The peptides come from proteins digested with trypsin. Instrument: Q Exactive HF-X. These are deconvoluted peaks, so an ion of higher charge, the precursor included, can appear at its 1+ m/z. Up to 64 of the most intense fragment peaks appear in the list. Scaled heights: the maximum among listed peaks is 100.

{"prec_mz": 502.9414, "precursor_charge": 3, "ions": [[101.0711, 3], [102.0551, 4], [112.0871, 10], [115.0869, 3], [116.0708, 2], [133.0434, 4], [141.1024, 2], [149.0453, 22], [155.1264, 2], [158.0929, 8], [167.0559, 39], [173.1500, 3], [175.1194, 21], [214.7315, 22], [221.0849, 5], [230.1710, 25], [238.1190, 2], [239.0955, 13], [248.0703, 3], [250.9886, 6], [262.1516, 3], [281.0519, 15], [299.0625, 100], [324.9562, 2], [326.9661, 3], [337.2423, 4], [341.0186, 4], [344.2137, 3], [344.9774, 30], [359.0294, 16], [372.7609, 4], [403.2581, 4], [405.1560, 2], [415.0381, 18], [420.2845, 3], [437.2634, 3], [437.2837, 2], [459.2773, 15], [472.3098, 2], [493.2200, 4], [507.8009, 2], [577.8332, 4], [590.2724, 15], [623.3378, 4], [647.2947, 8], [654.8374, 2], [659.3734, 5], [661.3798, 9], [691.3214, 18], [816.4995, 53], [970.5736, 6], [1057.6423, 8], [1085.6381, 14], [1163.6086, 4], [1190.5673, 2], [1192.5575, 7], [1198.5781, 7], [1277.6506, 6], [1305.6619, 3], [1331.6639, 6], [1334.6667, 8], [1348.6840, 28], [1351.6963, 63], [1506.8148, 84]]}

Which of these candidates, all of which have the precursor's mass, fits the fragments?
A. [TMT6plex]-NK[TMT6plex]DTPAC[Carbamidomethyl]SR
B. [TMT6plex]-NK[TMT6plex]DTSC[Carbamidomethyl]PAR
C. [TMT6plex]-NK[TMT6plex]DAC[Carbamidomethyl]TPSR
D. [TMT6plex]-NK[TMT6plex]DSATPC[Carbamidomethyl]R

A, which is [TMT6plex]-NK[TMT6plex]DTPAC[Carbamidomethyl]SR.

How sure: confident
Assignments:
Imm-R-NH3 112.09
Imm-C(cam) 133.04
y1-NH3 158.09
y1 175.12
intact tag 230.17
y2 262.15
b1 344.21
y3-NH3 405.16
b4(2+) 459.28
y4 493.22
b5(2+) 507.80
y5 590.27
b7(2+) 623.34
y6 691.32
b3 816.50
a6 1057.64
b6 1085.64
y8 1163.61
parent 1506.81